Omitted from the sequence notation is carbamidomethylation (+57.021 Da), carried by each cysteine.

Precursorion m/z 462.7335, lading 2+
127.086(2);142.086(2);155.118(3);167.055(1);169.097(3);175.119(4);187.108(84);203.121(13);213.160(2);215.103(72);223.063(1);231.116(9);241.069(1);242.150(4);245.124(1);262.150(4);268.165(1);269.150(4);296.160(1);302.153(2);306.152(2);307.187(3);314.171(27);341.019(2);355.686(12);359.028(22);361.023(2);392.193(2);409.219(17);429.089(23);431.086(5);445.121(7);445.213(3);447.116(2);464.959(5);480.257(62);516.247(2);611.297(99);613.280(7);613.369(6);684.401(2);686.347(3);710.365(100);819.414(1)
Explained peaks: y1+ +R at 175.119, y2+ +S at 262.150, y3+ +F at 409.219, y4+ +A at 480.257, y5+ +M at 611.297, y5++ at 306.152, y6+ +V at 710.365, y6++ at 355.686, b2+ +DV at 215.103, b3+ +V at 314.171, b4+ +M at 445.213, b5+ +A at 516.247, y2-NH3+ at 245.124, y3-NH3+ at 392.193, b3-H2O+ at 296.160, a2+ at 187.108, int(VM-CO) at 203.121, int(VM) at 231.116, int(VMA) at 302.153
Assignment: DVVMAFSR
Reliability: almost certain, 99%
Mods: none; Theoretical neutral mass: 923.4535 Da; Precursor mass error: -1.1 ppm; Matched intensity: 82%; Species: Homo sapiens; Measured neutral mass: 923.452 Da

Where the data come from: The sample material stems from Homo sapiens. Fragmentation used: HCD.